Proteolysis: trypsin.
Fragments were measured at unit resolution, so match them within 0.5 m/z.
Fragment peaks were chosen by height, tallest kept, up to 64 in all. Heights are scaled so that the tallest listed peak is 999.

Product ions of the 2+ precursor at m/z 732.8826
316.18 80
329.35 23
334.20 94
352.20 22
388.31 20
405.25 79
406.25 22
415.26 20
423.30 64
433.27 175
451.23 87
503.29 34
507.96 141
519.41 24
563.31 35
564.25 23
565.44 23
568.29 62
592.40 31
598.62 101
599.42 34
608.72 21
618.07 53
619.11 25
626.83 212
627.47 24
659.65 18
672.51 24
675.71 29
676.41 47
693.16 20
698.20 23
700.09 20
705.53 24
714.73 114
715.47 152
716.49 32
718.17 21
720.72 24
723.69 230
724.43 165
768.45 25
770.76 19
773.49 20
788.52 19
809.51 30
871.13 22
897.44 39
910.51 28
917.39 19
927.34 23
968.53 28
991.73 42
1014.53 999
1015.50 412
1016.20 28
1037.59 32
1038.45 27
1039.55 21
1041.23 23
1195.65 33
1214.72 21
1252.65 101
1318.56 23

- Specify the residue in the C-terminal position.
  Lysine, K.

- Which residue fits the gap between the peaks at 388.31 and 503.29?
  The step is 114.98; aspartate (D) has residue mass 115.03 and matches it.

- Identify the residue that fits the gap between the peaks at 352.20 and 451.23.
  They sit 99.03 apart, and that matches valine (V) (residue mass 99.07).

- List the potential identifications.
  - YSTVPEATLDIQK, almost certain

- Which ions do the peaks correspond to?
  y3 +IQK	388.31
y4 +D	503.29
y9	1014.53
y9^2+	507.96
y11 +TV	1214.72
b3 +YST	352.20
b4 +V	451.23
b12	1318.56
b3-H2O	334.20
b4-H2O	433.27
a4	423.30
p-H2O^2+	723.69
y9 isotope	1015.50

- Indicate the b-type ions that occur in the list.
  b3, b4 and b12.

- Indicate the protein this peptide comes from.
  pyruvate dehydrogenase (acetyl-transferring) (CGI_10004181, K1QI11), residues 27 to 39 (shared; other genes: 3).

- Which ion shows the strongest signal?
  At m/z 1014.53 the ion is y9, which denotes the last 9 residues (PEATLDIQK), charge 1+.